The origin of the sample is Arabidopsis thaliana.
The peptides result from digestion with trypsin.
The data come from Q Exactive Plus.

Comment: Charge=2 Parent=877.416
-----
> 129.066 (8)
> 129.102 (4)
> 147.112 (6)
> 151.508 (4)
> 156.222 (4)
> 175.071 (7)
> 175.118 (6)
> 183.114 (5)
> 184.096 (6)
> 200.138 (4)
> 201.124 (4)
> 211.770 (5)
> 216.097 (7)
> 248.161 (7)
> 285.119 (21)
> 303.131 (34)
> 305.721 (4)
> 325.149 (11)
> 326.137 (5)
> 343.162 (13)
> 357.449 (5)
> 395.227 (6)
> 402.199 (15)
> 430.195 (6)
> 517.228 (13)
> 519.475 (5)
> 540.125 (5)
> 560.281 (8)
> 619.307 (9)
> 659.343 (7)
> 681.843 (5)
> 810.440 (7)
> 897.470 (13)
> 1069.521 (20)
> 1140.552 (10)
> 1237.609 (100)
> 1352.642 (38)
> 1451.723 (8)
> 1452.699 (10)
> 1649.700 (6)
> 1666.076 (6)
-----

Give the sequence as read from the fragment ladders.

The 2+ precursor ion, m/z 877.416, has neutral mass 1752.817 Da.

y series, C-terminal residue first, counted from water plus a proton (19.018):
y1 147.112: +128.094 = K
y2 248.161: +101.049 = T
y3 395.227: +147.066 = F
y? 810.440: +415.213 = a stretch that the mass alone does not identify
y? 897.470: +87.030 = S
y? 1069.521: +172.051 = maybe D + G; order not shown
y? 1140.552: +71.031 = A
y? 1237.609: +97.057 = P
y? 1352.642: +115.033 = D
y? 1451.723: +99.081 = V
MH+ minus the last y ion: 302.10 = a stretch that the mass alone does not identify

b ladder, starting at 1.007 for a proton, read from the N-terminus:
b2 175.071: +174.064 = maybe A + C, or S + S; order not shown
b3 303.131: +128.060 = Q
b4 402.199: +99.068 = V
b5 517.228: +115.029 = D

Reading, N- to C-terminus: {174.064}QVDPA{172.051}S{415.213}FTK (unresolved stretches are given as masses).

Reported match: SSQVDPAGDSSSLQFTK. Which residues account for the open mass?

SS weighs 174.064, for the gap of 174.064.
GD weighs 172.048, for the gap of 172.051.
SSLQ weighs 415.207, for the gap of 415.213.
Calculated mass 1752.817 Da; observed 1752.817 Da.

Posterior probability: 0.99
Ion assignments: y12+ (1237.609), y13+ (1352.642), b3+ (303.131), b3-H2O+ (285.119), y10+ (1069.521), b4+ (402.199), y8+ (897.470), internal QVD (343.162), b5+ (517.228), y11+ (1140.552), y12++ (619.307), internal AG (129.066), y14+ (1451.723), b2+ (175.071), internal SQ (216.097), y2+ (248.161), y7+ (810.440), y3+ (395.227), internal SQVD (430.195), y1+ (147.112), internal SL-H2O (183.114), y1-H2O+ (129.102), internal SL (201.124)